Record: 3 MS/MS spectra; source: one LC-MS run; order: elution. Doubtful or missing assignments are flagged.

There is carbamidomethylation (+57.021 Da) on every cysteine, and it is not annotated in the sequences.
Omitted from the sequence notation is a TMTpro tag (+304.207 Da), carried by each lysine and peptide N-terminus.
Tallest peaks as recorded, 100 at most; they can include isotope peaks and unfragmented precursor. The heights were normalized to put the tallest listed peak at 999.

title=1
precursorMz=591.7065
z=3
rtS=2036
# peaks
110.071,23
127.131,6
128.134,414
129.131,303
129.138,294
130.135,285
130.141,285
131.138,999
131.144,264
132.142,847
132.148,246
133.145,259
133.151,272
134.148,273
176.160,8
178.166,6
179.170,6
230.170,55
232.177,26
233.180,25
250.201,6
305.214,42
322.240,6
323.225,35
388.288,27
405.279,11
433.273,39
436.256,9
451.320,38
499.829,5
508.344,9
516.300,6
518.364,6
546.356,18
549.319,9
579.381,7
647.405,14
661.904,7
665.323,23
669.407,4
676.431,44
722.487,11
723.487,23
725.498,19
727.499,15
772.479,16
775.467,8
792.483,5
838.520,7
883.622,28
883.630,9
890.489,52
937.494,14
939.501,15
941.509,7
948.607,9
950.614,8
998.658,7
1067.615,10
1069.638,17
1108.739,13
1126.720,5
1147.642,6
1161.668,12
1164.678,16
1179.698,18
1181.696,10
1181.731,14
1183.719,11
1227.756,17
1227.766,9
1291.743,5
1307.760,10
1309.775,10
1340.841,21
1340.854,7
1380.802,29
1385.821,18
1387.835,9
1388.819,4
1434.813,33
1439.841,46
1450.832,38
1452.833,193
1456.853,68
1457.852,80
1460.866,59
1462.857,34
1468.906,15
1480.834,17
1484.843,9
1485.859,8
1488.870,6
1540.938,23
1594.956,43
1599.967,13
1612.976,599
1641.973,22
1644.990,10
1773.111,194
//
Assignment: QLTQDKK, 80%
Marked peaks: reporter ion (127.13) | reporter ion (128.13) | reporter ion (129.13) | reporter ion (129.14) | reporter ion (130.14) | reporter ion (130.14) | reporter ion (131.14) | reporter ion (131.14) | reporter ion (132.14) | reporter ion (132.15) | reporter ion (133.15) | reporter ion (133.15) | reporter ion (134.15) | tag ion (305.21) | a1 (405.28) | b1 (433.27) | y1 (451.32) | y3++ (499.83) | a2 (518.36) | b2 (546.36) | b3 (647.41) | b6++ (661.90) | b4 (775.47) | y2 (883.62) | b5 (890.49) | y3 (998.66) | y5 (1227.76) | y6 (1340.84) | prec (1773.11)

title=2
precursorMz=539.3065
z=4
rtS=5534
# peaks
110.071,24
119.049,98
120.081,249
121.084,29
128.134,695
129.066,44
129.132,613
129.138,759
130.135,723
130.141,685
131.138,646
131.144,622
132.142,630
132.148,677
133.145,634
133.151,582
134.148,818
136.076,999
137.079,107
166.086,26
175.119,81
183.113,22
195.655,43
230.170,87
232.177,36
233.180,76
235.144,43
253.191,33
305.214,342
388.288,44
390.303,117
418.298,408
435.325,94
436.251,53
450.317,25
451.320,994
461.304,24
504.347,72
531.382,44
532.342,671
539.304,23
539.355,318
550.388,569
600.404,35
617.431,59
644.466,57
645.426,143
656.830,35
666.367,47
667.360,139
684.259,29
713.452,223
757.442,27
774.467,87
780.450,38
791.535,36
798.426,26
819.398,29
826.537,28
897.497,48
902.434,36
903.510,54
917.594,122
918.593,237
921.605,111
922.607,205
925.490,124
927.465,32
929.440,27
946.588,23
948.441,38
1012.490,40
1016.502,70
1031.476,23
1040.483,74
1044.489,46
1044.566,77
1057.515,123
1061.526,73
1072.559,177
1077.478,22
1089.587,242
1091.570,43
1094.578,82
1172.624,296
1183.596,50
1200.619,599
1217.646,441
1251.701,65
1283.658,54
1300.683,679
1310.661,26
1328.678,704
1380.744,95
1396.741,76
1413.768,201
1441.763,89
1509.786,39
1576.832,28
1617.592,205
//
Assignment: unknown

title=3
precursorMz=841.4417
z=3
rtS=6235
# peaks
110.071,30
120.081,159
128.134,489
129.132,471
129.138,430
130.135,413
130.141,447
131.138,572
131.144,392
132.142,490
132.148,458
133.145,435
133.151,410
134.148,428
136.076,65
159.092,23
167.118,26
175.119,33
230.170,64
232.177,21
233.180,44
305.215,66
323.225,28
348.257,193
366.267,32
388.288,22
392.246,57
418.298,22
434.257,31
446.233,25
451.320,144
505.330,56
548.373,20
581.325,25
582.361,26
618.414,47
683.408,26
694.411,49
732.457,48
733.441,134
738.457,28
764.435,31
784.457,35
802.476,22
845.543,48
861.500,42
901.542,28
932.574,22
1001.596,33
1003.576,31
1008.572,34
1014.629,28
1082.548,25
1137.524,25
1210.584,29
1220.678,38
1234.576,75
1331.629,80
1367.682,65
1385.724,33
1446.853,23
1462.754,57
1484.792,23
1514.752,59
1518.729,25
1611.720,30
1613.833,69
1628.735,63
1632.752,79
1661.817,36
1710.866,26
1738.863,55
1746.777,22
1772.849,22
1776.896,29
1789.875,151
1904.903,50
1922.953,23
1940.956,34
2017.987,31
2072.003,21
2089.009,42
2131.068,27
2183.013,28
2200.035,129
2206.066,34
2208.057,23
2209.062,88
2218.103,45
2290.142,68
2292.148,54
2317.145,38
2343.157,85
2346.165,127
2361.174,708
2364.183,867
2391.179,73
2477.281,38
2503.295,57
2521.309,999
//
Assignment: SLIDQFFGVEFETTMK and a sodium ion in place of a proton (+21.982 Da), position not fixed by the fragments, 90%
Marked peaks: immonium F (120.08) | reporter ion (128.13) | reporter ion (129.13) | reporter ion (129.14) | reporter ion (130.14) | reporter ion (130.14) | reporter ion (131.14) | reporter ion (131.14) | reporter ion (132.14) | reporter ion (132.15) | reporter ion (133.15) | reporter ion (133.15) | reporter ion (134.15) | tag ion (305.22) | b1 (392.25) | y1 (451.32) | b2 (505.33) | y2 (582.36) | b3 (618.41) | y3 (683.41) | b4 (733.44) | y4 (784.46) | b5 (861.50) | b6 (1008.57) | y9 (1367.68) | b10 (1462.75) | y10 (1514.75) | y11 (1661.82) | a12 (1710.87) | b12 (1738.86) | y12-NH3 (1772.85) | y12 (1789.88) | y13 (1904.90) | b14-H2O (1922.95) | b14 (1940.96) | y14 (2017.99) | b15 (2072.00) | y15 (2131.07)

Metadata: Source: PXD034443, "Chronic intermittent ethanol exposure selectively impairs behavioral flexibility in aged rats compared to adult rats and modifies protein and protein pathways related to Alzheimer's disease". Sample species: Rattus norvegicus. Conditions of this sample: material: hippocampus; time: aged (70 weeks old at start); tmt mix: ethanol gavage and water gavage rats; fraction: 11. Proteins were proteolysed with trypsin. Tandem mass spectra were obtained on Q Exactive HF.